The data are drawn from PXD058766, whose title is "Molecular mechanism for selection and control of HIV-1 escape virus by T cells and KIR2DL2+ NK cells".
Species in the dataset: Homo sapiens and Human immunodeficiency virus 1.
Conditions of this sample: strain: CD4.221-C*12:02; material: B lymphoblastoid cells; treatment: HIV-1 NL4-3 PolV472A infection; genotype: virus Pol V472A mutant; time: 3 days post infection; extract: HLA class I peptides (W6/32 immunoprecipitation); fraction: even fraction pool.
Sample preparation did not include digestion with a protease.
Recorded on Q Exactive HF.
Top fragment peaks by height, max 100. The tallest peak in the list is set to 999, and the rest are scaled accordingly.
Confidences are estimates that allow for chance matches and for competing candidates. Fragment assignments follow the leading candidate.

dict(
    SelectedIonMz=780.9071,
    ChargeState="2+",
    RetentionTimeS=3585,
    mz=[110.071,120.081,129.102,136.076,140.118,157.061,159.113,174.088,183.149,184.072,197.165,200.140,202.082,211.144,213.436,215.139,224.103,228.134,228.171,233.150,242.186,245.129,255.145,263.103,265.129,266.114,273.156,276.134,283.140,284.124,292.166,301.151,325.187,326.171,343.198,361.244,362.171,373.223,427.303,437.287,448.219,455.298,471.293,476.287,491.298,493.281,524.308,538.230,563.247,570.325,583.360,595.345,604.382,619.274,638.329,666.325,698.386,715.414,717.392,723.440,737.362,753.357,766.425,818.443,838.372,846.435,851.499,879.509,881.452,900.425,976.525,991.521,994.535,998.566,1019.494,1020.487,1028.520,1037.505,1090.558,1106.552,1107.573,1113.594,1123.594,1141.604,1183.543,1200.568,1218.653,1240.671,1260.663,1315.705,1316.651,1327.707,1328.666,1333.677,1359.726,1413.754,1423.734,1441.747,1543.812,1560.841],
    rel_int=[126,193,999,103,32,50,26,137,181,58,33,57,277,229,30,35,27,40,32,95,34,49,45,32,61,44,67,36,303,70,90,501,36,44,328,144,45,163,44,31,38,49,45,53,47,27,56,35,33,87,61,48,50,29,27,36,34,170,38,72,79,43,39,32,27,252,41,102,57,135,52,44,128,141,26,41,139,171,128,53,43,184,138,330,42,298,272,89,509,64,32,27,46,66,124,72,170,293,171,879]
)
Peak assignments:
  233.150 y2
  361.244 y3
  524.308 y4
  595.345 y5
  723.440 y6
  851.499 y7
  998.566 y8
  1113.594 y9
  1260.663 y10
  1359.726 y11
  202.082 b2
  301.151 b3
  448.219 b4
  563.247 b5
  838.372 b7
  1037.505 b9
  1200.568 b10
  1328.666 b11
  1441.747 b12
  215.139 y2-18
  184.072 b2-18
  283.140 b3-18
  284.124 b3-17
  1019.494 b9-18
  1020.487 b9-17
  1183.543 b10-17
  1423.734 b12-18
  174.088 a2
  273.156 a3
  1413.754 a12
  362.171 internal-VFD
  476.287 internal-AYKL
  491.298 internal-KAYK
  538.230 internal-FDFQ
  120.081 imm. F
  136.076 imm. Y
Interpretation: NSVFDFQKAYKLT [secure, 99%]
Mods: none; Calculated monoisotopic mass: 1559.7984 Da; Mass error: +0.8 ppm; Cleavages seen: 11 of 12; Species: Homo sapiens; Order not fixed by the main ion series: N1-S2
Probable second peptide in the scan: KVNIDFEPFKPIN, 2+, precursor 780.92. Ions: b2 228.171, y3 343.198, b4 455.298, y4 471.293, b5 570.325, y6 715.414, b6 717.392, b7 846.435, y8 991.521, b9 1090.558, y9 1106.552, b10 1218.653, b11 1315.705, y11 1333.677